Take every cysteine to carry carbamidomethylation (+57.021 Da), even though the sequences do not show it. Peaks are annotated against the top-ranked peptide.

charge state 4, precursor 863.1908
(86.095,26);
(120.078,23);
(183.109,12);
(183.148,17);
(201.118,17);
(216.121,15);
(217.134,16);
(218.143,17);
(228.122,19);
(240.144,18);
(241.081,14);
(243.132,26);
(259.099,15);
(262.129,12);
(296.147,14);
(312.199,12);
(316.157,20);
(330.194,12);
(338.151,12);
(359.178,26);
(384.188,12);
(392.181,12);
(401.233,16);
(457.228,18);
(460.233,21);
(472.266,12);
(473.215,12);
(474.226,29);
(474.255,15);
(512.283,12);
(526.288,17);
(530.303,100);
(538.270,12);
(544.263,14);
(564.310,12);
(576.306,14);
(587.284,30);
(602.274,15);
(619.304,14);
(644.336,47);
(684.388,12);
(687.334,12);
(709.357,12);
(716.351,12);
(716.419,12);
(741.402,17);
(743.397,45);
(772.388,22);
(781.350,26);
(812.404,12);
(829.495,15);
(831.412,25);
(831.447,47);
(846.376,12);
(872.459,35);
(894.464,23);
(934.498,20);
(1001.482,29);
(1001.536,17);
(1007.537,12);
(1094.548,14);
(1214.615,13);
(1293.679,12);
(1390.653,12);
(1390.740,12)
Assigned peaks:
y5 530.303
y6 644.336
y7 743.397
y8 872.459
y9 1001.482
b4 474.226
b7 831.412
b9(2+) 538.270
b12(2+) 709.357
y5-18 512.283
int PSQA 384.188
int DEVI 457.228
int PFNLD 587.284
immonium L/I 86.095
immonium F 120.078
Interpretation: SKEEPLFPFNLDEFVTVDEVIEEVNPSQAK
Estimated confidence: strong
Modified residues: none
Matched intensity: 36%
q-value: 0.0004
Protein match: Zinc finger protein 638 (ZNF638, Q14966)

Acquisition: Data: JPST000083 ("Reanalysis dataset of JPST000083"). The sample was prepared from Homo sapiens. Recorded for this sample: strain: 414C2 induced pluripotent stem cell line; material: cells. The protein sample was treated with trypsin for digestion. Data were collected on TripleTOF 5600.